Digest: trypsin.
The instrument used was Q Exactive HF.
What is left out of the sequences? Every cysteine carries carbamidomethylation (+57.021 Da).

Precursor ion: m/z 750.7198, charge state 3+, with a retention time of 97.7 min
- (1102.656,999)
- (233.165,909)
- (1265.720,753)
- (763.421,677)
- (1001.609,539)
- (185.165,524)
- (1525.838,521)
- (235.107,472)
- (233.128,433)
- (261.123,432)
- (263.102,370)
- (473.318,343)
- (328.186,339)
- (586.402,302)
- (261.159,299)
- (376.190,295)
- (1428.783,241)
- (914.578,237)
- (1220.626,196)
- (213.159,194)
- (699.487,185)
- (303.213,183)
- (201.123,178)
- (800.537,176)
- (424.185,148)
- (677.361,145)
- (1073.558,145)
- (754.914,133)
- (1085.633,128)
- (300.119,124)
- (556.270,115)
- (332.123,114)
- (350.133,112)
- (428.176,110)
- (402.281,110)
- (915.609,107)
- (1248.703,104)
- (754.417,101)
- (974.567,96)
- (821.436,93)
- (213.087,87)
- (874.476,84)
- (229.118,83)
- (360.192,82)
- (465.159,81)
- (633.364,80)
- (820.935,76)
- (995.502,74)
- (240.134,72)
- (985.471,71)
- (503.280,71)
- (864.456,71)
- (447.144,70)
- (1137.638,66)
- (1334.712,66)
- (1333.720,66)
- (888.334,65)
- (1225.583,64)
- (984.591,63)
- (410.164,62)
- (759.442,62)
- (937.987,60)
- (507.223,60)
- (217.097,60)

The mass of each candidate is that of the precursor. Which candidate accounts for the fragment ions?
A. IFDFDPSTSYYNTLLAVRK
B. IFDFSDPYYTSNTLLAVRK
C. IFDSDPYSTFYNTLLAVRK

Final answer: B, IFDFSDPYYTSNTLLAVRK. Tally of matched b and y ions: 13 for A, 20 for B and 11 for C.

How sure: very strong, 99%
Peak assignments:
213.087 int(DP)
217.097 int(FS-H2O)
233.128 int(PY-CO)
233.165 a2
235.107 int(FS)
261.123 int(PY)
261.159 b2
263.102 int(FD)
300.119 int(SDP)
303.213 y2
332.123 int(DFS-H2O)
350.133 int(DFS)
376.190 b3
402.281 y3
424.185 int(PYY)
465.159 int(DFSD)
473.318 y4
586.402 y5
633.364 y11 2+
699.487 y6
754.417 y13-H2O 2+
754.914 y13-NH3 2+
763.421 y13 2+
800.537 y7
820.935 y14 2+
821.436 y14 2+ iso1
864.456 y15 2+
914.578 y8
937.987 y16 2+
984.591 y9-NH3
995.502 y17 2+
1001.609 y9
1085.633 y10-NH3
1102.656 y10
1248.703 y11-NH3
1265.720 y11
1428.783 y12
1525.838 y13
Likely interfering peptide: VIDLPSDQKPYVYFIFAQDQKDLQK (4+), giving b2 213.159, b3 328.186, y4 503.280, y9 1073.558, y10 1220.626